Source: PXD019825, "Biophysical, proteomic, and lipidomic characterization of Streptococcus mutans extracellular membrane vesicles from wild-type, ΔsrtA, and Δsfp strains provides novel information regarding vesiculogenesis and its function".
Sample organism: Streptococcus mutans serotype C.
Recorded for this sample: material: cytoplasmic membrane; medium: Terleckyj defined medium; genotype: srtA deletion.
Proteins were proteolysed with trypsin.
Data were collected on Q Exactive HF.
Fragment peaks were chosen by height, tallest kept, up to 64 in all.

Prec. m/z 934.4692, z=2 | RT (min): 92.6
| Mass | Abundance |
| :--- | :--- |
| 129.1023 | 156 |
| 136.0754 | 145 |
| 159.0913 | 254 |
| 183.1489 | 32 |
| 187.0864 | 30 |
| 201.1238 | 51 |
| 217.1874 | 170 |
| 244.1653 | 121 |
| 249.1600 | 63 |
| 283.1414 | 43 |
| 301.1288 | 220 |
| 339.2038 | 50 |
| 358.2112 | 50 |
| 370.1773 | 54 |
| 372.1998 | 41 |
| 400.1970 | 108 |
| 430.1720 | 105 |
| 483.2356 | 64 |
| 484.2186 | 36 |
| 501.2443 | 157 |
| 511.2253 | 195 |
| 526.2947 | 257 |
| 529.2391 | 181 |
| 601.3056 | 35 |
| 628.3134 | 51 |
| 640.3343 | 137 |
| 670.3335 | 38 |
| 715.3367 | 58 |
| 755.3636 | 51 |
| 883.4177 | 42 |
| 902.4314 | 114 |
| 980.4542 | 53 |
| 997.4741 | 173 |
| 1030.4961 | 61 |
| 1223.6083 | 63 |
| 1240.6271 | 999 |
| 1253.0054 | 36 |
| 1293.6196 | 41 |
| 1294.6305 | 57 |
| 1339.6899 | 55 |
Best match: EVGGWVPLQFDNPANPK [99%]
PTMs: none; Monoisotopic mass: 1866.9264 Da; Precursor error: -1.4 ppm; Intensity explained: 74%; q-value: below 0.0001; Protein: Cysteine synthase (cysK, A0AAX1JZP6); Position in protein: 136-152; Protein's organism: Streptococcus mutans; Neutral mass: 1866.924 Da; Order not fixed by the main ion series: E1-W5, P7-L8, P13-A14, P16-K17
Fragment matches: 129.10 -> y_1-H2O | 159.09 -> immonium W | 201.12 -> a_2 | 244.17 -> y_2 | 283.14 -> internal NPA | 301.13 -> internal GGW | 339.20 -> internal PLQ | 358.21 -> y_3 | 400.20 -> internal VGGW | 501.24 -> a_5 | 511.23 -> b_5-H2O | 526.29 -> y_5 | 529.24 -> b_5 | 628.31 -> b_6 | 640.33 -> y_6 | 715.34 -> internal PLQFDN | 755.36 -> y_7 | 902.43 -> y_8 | 1030.50 -> y_9 | 1223.61 -> y_11-NH3 | 1240.63 -> y_11 | 1339.69 -> y_12